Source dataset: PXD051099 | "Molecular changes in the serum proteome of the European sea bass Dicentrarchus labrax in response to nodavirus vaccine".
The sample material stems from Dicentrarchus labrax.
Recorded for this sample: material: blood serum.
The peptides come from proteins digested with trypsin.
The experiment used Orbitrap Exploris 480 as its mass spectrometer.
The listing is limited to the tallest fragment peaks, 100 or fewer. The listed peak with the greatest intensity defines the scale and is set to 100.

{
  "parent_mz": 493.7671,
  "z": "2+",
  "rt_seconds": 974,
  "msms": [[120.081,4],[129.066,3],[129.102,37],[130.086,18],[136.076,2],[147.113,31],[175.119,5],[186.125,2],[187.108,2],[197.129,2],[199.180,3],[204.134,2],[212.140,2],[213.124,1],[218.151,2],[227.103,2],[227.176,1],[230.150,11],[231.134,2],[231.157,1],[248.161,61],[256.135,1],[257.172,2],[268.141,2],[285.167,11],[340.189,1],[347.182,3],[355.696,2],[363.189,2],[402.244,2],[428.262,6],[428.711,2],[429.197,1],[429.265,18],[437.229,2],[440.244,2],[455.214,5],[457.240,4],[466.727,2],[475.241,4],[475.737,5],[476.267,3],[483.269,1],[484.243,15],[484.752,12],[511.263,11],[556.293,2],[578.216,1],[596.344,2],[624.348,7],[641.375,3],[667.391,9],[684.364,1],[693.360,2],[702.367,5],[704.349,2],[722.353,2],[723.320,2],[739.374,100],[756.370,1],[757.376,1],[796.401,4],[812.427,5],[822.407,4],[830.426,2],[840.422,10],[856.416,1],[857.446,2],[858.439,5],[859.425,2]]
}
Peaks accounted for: 147.11 is y1 +K, 248.16 is y2 +T, 363.19 is y3 +D, 476.27 is y4 +L, 702.37 is y6 +PE, 129.07 is b2 +GA, 285.17 is b3 +R, 511.26 is b5 +PE, 256.14 is b5^2, 624.35 is b6 +L, 739.37 is b7 +D, 840.42 is b8 +T, 129.10 is y1-H2O, 130.09 is y1-NH3, 230.15 is y2-H2O, 231.13 is y2-NH3, 268.14 is b3-NH3, 722.35 is b7-NH3, 822.41 is b8-H2O, 257.17 is a3, 483.27 is a5, 812.43 is a8, 227.10 is int(PE), 340.19 is int(PEL), 455.21 is int(PELD)
Peptide matches:
* GARPELDTK	0.99
Elemental formula: C41H71N13O15 | Mass error: +0.4 ppm | Explained intensity: 69% | Source protein: Complement component C8 gamma chain (CO8G, E6ZIH6) | Protein positions: 118-126 | Organism: Dicentrarchus labrax | Measured neutral mass: 985.520 Da